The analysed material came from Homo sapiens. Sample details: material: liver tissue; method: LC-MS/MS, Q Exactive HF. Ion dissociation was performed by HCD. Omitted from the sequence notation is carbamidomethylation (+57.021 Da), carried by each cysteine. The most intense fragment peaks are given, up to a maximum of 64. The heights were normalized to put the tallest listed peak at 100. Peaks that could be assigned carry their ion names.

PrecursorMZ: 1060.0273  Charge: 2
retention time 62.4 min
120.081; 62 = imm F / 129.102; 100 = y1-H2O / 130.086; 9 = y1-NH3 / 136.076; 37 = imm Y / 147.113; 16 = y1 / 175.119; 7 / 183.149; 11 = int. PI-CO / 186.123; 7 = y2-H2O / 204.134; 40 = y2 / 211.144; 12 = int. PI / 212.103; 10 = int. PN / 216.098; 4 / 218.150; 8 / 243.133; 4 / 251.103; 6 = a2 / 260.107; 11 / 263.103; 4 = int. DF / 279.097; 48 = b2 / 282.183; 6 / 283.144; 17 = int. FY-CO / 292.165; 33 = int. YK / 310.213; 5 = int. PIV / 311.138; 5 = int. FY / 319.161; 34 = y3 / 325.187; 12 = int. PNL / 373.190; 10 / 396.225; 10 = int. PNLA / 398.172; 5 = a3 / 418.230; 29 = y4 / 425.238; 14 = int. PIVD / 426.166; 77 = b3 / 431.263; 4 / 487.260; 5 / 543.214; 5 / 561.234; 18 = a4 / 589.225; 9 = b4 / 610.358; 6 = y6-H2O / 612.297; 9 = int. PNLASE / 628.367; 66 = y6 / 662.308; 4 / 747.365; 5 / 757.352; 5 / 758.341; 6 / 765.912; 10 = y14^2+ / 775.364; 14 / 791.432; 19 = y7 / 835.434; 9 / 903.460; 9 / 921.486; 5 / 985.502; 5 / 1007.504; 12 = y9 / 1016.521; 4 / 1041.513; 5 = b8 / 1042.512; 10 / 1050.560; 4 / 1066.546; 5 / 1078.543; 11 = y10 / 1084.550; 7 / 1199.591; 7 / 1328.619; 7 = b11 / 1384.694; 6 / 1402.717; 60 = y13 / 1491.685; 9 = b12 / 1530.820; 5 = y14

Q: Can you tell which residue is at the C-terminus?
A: K, that is, lysine.

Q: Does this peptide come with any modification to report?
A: Modifications to report: none.

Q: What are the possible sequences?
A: YDFYKPNLASEYPIVDGK
Chance of being right: 0.99

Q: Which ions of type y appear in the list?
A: y1, y2, y3, y4, y6, y7, y9, y10, y13 and y14.

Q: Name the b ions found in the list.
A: b2, b3, b4, b8, b11 and b12.

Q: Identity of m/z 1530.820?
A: The peak at m/z 1530.820 is the ion y14, which here means the last 14 residues (KPNLASEYPIVDGK), charge 1+.

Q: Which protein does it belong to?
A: Hydroxymethylglutaryl-CoA synthase, mitochondrial (HMGCS2, P54868), residues 239 to 256.